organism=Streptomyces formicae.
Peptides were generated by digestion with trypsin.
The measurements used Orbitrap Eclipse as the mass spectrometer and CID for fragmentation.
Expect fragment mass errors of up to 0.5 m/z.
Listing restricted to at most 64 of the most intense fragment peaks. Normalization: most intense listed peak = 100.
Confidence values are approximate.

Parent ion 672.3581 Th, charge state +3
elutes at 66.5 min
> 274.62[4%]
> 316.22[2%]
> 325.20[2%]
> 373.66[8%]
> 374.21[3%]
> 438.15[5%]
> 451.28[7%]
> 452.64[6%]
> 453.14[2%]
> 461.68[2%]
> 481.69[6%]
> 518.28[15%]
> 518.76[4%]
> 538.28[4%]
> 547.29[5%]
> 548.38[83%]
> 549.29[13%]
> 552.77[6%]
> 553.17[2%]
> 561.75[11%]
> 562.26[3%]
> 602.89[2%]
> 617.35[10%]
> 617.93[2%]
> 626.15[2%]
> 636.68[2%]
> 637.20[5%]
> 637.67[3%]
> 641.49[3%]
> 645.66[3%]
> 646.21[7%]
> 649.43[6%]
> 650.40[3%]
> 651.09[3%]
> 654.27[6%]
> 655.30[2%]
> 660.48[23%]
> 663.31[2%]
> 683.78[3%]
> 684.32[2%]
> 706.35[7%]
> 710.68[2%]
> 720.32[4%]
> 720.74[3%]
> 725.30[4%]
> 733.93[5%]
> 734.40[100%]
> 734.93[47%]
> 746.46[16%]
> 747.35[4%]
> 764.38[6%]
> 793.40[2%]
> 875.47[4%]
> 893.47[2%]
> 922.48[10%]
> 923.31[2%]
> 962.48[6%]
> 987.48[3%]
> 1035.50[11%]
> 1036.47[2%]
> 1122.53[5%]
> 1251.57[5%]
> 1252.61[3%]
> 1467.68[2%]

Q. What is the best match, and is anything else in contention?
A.
1. [TMTpro]-AC[Carbamidomethyl]GLSELSEDTPK[TMTpro] - secure, 99%

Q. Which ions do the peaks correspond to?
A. 274.62 = y2(2+); 373.66 = y4-H2O(2+); 451.28 = y1; 461.68 = b6(2+); 481.69 = y6-H2O(2+); 518.28 = b2-H2O or b7(2+); 538.28 = y7-H2O(2+); 547.29 = y7(2+); 548.38 = y2; 549.29 = y2 M+1; 552.77 = b8-H2O(2+); 561.75 = b8(2+); 617.35 = b9-H2O(2+); 649.43 = y3; 650.40 = y3 M+1; 683.78 = b10(2+); 706.35 = b4; 725.30 = b11-H2O(2+); 734.40 = b11(2+); 746.46 = y4-H2O; 764.38 = y4; 793.40 = b5; 875.47 = y5-H2O; 893.47 = y5; 922.48 = b6; 923.31 = b6 M+1; 962.48 = y6-H2O; 1035.50 = b7; 1036.47 = b7 M+1; 1122.53 = b8; 1251.57 = b9; 1252.61 = b9 M+1; 1467.68 = b11

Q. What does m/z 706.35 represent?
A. That's b4 at m/z 706.35, in other words the first 4 residues (ACGL), charge 1+.